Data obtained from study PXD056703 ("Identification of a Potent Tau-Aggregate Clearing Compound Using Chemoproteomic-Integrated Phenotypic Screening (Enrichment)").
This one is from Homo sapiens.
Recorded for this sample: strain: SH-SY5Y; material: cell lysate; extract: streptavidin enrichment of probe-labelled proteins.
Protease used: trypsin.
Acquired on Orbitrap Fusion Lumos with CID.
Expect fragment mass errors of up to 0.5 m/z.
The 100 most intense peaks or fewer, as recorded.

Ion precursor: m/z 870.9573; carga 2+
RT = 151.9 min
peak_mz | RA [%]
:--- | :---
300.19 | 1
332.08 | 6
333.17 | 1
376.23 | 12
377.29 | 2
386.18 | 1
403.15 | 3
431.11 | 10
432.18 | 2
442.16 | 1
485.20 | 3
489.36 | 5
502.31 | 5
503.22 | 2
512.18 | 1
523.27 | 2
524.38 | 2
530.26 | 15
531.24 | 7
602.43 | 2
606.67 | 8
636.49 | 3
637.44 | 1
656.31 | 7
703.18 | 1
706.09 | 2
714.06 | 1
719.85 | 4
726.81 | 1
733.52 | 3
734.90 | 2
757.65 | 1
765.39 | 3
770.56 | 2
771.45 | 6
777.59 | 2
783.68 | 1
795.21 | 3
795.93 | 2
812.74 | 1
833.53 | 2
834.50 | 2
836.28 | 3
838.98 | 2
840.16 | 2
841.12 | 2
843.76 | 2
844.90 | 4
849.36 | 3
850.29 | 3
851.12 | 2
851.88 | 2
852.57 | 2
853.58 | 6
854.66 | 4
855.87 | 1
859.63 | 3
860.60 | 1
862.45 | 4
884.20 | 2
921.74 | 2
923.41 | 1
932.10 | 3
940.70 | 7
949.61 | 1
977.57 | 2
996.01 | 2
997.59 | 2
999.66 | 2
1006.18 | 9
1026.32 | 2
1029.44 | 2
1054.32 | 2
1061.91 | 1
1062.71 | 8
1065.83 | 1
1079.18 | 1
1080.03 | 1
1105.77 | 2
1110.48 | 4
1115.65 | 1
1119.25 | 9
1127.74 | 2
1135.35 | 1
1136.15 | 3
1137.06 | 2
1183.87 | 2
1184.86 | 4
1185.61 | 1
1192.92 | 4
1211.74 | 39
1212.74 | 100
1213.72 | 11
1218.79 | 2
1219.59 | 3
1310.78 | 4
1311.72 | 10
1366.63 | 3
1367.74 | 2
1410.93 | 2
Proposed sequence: AEMVVPDFSELFK[+229.1629] (firm)
Monoisotopic mass: 1739.9007 Da
Precursor mass error: -0.4 ppm
Backbone bonds with an ion: 8 of 12
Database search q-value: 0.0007
Species: Homo sapiens
Precursor neutral mass: 1739.900 Da
Interpreted peaks: 332.08: b3, 376.23: y1, 377.29: y1 iso1, 403.15: a4, 431.11: b4, 432.18: b4 iso1, 502.31: a5, 523.27: y2, 530.26: b5, 531.24: b5 iso1, 636.49: y3, 637.44: y3 iso1, 765.39: y4, 852.57: y5, 1211.74: y8, 1310.78: y9